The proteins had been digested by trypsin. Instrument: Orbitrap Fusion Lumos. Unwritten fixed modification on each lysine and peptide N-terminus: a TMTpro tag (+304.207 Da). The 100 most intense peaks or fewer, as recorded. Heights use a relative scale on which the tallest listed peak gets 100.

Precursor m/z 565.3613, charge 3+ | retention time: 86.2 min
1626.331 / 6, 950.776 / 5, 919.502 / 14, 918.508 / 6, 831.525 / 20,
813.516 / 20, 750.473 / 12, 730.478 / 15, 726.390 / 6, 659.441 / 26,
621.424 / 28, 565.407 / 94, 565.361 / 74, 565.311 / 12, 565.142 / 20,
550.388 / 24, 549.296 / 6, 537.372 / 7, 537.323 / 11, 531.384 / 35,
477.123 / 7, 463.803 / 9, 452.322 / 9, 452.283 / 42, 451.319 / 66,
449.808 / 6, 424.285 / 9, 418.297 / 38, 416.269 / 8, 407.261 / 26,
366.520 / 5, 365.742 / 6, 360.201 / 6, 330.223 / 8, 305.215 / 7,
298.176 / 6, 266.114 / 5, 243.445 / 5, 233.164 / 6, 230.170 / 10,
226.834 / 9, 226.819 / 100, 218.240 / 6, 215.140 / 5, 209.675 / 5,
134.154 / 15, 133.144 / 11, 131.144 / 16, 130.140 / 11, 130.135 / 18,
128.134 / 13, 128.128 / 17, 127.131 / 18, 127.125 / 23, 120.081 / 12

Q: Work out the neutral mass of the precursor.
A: 1693.062 Da, i.e. (m/z − 1.00728) × 3.

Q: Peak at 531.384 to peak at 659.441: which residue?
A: Gap 128.057: glutamine (Q), residue mass 128.059.

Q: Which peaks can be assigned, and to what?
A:
451.32: y1+
550.39: y2+
621.42: y3+
750.47: y4+
418.30: b1+
531.38: b2+
659.44: b3+
730.48: b4+
831.53: b5+
813.52: b5-H2O+
565.36: prec+++
215.14: int(TL)
305.22: intact tag
127.13: tag reporter
127.13: tag reporter
128.13: tag reporter
128.13: tag reporter
130.14: tag reporter
130.14: tag reporter
131.14: tag reporter
133.14: tag reporter
134.15: tag reporter
452.32: y1+ isotope

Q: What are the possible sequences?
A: IIQATLEAVK, 0.99

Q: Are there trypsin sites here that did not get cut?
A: Zero.

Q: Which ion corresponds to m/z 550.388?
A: m/z 550.388, ion y2+, the last 2 residues (VK), charge 1+.